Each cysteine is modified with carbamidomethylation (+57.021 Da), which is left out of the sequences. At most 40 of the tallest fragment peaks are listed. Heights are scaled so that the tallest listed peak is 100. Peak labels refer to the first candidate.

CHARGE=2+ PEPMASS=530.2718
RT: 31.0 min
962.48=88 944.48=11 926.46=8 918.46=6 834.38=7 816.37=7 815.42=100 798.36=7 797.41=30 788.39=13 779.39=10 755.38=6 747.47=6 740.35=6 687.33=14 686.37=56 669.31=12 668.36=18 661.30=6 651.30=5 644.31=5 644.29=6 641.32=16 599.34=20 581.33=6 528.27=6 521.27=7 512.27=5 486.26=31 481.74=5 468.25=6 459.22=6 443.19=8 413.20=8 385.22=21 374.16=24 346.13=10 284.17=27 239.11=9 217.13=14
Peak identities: y2 +HK 284.17 | y3 +T 385.22 | y4 +T 486.26 | y5 +L 599.34 | y6 +S 686.37 | y7 +E 815.42 | y8 +F 962.48 | y8 2+ 481.74 | b3 +PFE 374.16 | y4-H2O 468.25 | y5-H2O 581.33 | y6-H2O 668.36 | y7-H2O 797.41 | y8-H2O 944.48 | b4-H2O 443.19 | a2 217.13 | prec-H2O 2+ 521.27 | int. TH 239.11
Assignment: PFESLTTHK
Confidence in the match: firm
Modified residues: none | Calculated mass: 1058.5397 Da | Share of listed intensity explained: 73% | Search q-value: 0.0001 | Neutral mass: 1058.529 Da | Order not fixed by the main ion series: H8-K9

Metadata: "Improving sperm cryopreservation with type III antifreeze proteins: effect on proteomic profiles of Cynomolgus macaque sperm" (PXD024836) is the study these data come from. The sample: organism: Macaca fascicularis; material: sperm. The protein sample was treated with trypsin for digestion. Instrument of acquisition: timsTOF Pro.